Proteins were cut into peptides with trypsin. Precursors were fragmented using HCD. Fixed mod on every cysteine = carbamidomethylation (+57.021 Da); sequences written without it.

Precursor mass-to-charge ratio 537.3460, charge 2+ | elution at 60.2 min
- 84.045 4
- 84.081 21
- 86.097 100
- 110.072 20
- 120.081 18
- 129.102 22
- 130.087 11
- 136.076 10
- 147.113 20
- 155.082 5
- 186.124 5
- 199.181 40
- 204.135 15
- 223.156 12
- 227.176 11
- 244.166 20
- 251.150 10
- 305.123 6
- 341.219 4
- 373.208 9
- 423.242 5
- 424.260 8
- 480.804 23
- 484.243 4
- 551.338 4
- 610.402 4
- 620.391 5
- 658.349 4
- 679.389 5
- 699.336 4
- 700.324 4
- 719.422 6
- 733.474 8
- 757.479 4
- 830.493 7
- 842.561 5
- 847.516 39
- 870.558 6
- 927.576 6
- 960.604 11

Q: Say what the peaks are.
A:
y1	147.113
y2	204.135
y5	620.391
y6	733.474
y7	847.516
y7(2+)	424.260
y8	960.604
y8(2+)	480.804
b2	227.176
b3	341.219
b5	610.402
b6	757.479
b7	870.558
b8	927.576
y1-18	129.102
y1-17	130.087
y2-18	186.124
y7-17	830.493
a2	199.181
a7	842.561
imm. K-17	84.081
imm. L/I	86.097
imm. F	120.081

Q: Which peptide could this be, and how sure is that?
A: ILNLRFLGK
Chance of being right: 0.99